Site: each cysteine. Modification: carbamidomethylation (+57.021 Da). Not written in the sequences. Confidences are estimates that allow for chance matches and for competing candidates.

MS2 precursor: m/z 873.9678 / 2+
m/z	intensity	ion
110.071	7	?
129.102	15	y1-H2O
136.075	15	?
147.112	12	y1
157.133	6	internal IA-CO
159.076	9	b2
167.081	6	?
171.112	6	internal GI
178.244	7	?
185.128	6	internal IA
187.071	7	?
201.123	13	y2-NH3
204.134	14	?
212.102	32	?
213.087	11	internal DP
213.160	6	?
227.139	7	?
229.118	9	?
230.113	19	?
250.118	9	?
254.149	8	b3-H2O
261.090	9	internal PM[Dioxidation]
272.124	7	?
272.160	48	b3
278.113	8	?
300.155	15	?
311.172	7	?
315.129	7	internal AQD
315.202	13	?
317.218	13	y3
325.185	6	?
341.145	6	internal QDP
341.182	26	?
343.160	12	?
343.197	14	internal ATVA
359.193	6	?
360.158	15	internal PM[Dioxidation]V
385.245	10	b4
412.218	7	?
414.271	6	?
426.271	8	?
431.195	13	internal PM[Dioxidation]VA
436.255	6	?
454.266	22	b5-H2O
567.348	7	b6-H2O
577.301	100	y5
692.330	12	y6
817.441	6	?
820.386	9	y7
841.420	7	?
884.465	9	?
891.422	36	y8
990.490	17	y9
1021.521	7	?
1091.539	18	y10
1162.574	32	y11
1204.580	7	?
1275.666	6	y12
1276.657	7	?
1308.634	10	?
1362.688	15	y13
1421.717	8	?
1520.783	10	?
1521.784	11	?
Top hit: TGIISIATVAQDPM[Dioxidation]VAK
Reliability: 85%
Alternatives: nothing close
Calculated monoisotopic mass: 1745.9233 Da | Explained intensity: 59% | Cleavages seen: 13 of 16 | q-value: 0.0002 | Measured neutral mass: 1745.921 Da

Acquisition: Species of origin: Prevotella intermedia ATCC 25611 = DSM 20706. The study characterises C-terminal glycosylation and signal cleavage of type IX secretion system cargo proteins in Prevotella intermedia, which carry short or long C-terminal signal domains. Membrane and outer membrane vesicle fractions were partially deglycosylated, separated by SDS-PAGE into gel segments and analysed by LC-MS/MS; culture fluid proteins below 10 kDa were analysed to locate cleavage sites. The sample: strain: ATCC 25611; medium: brain-heart infusion and tryptic soy broth with hemin, vitamin K and cysteine; time: 24 h growth. enzyme=trypsin. Measured on Orbitrap Fusion Lumos.